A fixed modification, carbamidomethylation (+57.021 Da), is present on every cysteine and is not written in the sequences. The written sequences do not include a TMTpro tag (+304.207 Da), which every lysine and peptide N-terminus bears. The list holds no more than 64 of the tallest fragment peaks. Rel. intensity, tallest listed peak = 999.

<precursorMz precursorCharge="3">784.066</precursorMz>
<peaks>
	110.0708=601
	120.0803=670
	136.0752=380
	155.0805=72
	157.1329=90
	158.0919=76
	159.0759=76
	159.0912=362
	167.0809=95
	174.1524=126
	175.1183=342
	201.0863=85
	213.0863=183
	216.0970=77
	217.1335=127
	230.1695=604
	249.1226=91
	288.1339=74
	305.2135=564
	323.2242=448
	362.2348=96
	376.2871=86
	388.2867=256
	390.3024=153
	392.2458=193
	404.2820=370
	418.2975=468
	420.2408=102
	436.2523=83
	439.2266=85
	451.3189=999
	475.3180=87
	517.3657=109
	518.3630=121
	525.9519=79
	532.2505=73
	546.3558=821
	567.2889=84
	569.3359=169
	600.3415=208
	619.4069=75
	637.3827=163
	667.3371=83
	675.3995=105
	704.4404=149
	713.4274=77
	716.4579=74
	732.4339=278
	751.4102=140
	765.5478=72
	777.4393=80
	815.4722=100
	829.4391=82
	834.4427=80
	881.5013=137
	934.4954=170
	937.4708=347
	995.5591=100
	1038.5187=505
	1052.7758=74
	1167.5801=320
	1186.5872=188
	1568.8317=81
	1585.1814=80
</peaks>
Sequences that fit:
1. LQWM(ox)AGGTFTGEALQYTR (prob. 0.99)
Mods: oxidation on M4
Chemical formula: C99[13C]7H161N25[15N]2O31S
Calculated monoisotopic mass: 2349.1748 Da
Matched intensity: 45%
Cleavages seen: 9 of 17
Taxon: Mus musculus
Marked peaks: 175.12 y1 +R | 439.23 y3 +YT | 567.29 y4 +Q | 751.41 y6 +AL | 937.47 y8 +GE | 1038.52 y9 +T | 418.30 b1 +L | 546.36 b2 +Q | 732.43 b3 +W | 158.09 y1-NH3 | 1167.58 y10-H2O | 815.47 b4-CH4SO | 390.30 a1 | 518.36 a2 | 704.44 a3 | 216.10 int GGT | 120.08 imm(F) | 136.08 imm(Y) | 159.09 imm(W) | 305.21 intact tag

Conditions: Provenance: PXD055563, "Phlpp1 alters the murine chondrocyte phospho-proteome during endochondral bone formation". The biological material was derived from Mus musculus. Sample conditions: material: chondrocytes; extract: total protein (unenriched); fraction: 11. Digested with trypsin. Instrument = Orbitrap Fusion Lumos.